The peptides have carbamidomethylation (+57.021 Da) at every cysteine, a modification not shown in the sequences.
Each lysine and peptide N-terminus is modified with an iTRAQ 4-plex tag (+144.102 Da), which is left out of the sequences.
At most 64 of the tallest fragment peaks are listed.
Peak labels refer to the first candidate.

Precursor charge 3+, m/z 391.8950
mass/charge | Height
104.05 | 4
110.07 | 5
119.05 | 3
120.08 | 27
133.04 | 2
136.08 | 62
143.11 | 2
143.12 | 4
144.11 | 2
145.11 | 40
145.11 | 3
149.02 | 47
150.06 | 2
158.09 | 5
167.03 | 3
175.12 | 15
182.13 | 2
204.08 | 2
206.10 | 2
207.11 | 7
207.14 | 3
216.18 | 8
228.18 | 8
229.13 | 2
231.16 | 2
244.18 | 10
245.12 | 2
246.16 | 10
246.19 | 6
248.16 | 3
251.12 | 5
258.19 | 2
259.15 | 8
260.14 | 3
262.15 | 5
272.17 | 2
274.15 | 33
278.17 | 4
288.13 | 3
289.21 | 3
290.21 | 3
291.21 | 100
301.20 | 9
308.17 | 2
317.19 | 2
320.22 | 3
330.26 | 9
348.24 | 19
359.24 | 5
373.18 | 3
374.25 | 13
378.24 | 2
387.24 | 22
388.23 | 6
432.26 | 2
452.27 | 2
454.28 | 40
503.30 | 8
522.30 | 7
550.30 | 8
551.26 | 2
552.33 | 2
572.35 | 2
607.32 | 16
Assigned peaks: y1 at 291.21; y2 at 454.28; b1 at 274.15; b2 at 387.24; b3 at 550.30; b4 at 607.32; a1 at 246.16; a2 at 359.24; a3 at 522.30; Y immonium at 136.08; tag ion at 145.11
Rank 1: ELYGLYK
Probability correct: 0.98
Modifications: only the fixed ones
Formula: C51[13C]6H88N10[15N]2O14
Monoisotopic mass: 1172.6685 Da
Bonds covered: 6 of 6
Protein match: Acyl-CoA-binding domain-containing protein 7 (Acbd7, Q9D258)
Location: 28-34
Observed mass: 1172.663 Da
Stretches of unproven order: none

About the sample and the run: Organism(s): Mus musculus. Sample conditions: material: sperm; itraq mix: Cmtm4 knockout and wild type. Digestion was done with trypsin. The instrument in this experiment was Q Exactive.